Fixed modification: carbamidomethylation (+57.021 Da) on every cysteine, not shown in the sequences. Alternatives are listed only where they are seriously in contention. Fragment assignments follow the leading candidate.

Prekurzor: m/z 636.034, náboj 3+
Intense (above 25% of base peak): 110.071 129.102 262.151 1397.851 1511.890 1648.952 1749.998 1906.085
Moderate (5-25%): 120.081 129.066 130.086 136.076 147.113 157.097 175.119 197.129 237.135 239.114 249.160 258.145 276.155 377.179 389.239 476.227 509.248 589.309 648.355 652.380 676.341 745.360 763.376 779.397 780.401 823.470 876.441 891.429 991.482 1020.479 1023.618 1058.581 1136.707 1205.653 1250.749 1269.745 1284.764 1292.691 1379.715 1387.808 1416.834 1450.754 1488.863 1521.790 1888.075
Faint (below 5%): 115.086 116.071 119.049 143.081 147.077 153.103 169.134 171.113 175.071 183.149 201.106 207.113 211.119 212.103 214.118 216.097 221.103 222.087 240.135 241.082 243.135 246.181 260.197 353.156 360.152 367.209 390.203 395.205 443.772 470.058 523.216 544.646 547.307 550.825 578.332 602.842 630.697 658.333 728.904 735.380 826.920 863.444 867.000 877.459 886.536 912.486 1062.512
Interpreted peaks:
- y1 +R, 175.12
- y2 +S, 262.15
- y3 +N[Deamidated], 377.18
- y9²⁺, 550.83
- y11 +AL, 1284.76
- y12 +I, 1397.85
- y13 +N, 1511.89
- y14 +H, 1648.95
- y15 +T, 1750.00
- b2 +GV, 157.10
- b3 +T, 258.15
- b4 +H, 395.21
- b5 +N, 509.25
- b11²⁺, 602.84
- b12²⁺ +V, 652.38
- b13 +I, 1416.83
- y3-NH3, 360.15
- b3-H2O, 240.14
- b7-NH3, 676.34
- a2, 129.10
- a4, 367.21
- parent, 1906.09
- int(TH-CO), 211.12
- int(TH-H2O), 221.10
- int(TH), 239.11
- int(THN), 353.16
- imm H, 110.07
Suggested sequence: GVTHNIALLREVIIN[Deamidated]SR
Match probability: 0.99
Elemental formula: C83H144N26O25
Explained intensity: 52%
Cleavages seen: 12 of 16
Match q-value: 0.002
From protein: Propionyl-CoA carboxylase alpha chain, mitochondrial (PCCA, P05165)
Residues: 477-493
Species: Homo sapiens
Measured neutral mass: 1905.080 Da

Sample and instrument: The sample derives from Homo sapiens. Conditions of this sample: strain: HEK293T; material: cell lysate pulldown; extract: neutravidin affinity pulldown. enzyme=trypsin. Mass spectrometer: Orbitrap Exploris 480. The software merged each recognised isotope cluster into one peak at charge 1.